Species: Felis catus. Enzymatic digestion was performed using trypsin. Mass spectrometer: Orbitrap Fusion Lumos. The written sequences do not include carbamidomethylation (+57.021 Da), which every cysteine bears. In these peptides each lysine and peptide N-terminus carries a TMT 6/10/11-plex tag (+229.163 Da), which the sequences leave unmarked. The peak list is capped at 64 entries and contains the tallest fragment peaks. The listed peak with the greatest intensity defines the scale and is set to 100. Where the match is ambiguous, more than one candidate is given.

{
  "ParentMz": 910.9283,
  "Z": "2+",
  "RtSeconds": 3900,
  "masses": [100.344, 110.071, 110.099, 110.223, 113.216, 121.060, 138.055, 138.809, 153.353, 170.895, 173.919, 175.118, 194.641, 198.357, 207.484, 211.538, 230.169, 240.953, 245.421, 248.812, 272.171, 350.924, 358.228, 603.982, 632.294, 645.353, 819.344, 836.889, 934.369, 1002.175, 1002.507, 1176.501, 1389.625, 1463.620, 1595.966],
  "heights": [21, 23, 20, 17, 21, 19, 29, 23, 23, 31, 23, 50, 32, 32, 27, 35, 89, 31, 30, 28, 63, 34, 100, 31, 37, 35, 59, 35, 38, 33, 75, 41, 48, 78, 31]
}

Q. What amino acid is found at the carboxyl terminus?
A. Residue: arginine (R).

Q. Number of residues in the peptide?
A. 12 residues long.

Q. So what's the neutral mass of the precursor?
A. 1819.842 Da [(m/z − 1.00728) × 2].

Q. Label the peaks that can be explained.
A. y1 175.12; y6 819.34; y7 934.37; y9 1176.50; y11 1463.62; b1 358.23; b3 645.35; b6 1002.51; b9 1389.63; whole tag 230.17

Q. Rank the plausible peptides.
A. QWTLEDEEEQER (confident, 99%)